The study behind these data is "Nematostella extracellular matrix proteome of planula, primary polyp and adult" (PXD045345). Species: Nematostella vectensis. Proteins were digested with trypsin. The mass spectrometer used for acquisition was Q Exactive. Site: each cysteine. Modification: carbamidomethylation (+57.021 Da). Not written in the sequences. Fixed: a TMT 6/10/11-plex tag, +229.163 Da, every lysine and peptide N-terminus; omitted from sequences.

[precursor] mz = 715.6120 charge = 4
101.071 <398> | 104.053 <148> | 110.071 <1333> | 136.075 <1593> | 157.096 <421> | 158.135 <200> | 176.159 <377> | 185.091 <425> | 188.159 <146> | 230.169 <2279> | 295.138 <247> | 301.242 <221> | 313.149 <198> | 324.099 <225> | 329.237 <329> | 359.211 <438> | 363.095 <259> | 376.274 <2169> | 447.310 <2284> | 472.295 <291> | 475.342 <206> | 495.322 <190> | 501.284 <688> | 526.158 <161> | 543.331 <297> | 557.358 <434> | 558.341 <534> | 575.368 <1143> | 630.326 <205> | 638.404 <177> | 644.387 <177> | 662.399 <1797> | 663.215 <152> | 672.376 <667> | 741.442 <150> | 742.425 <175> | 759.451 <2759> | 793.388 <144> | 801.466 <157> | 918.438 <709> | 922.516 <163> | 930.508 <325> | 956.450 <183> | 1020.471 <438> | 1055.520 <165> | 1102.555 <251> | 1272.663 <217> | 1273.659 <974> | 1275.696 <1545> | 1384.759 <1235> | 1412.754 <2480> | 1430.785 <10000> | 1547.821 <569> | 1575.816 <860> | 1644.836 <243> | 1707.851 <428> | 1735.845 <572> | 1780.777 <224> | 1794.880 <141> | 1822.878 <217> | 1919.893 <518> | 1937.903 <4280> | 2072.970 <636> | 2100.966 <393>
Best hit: ELAEMDKHYCSDYPSQAK 99%
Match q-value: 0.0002 | Species: Nematostella vectensis | Neutral mass: 2858.419 Da
Labelled peaks: y1 at 376.274, y2 at 447.310, y3 at 575.368, y4 at 662.399, y5 at 759.451, y6 at 922.516, b1 at 359.211, b2 at 472.295, b3 at 543.331, b4 at 672.376, b6 at 918.438, b7 at 1275.696, b8 at 1412.754, b9 at 1575.816, b10 at 1735.845, b11 at 1822.878, b12 at 1937.903, b13 at 2100.966, y3-18 at 557.358, y3-17 at 558.341, y4-18 at 644.387, y5-18 at 741.442, y5-17 at 742.425, b12-18 at 1919.893, a8 at 1384.759, a9 at 1547.821, a10 at 1707.851, a11 at 1794.880, a13 at 2072.970, internal-PS-28 at 157.096, internal-PS at 185.091, internal-PSQ-18 at 295.138, internal-PSQ at 313.149, internal-YC at 324.099, internal-CSD at 363.095, internal-KH at 495.322, internal-YCSD at 526.158, Imm-Q at 101.071, Imm-M at 104.053, Imm-H at 110.071, Imm-Y at 136.075, cleaved tag at 230.169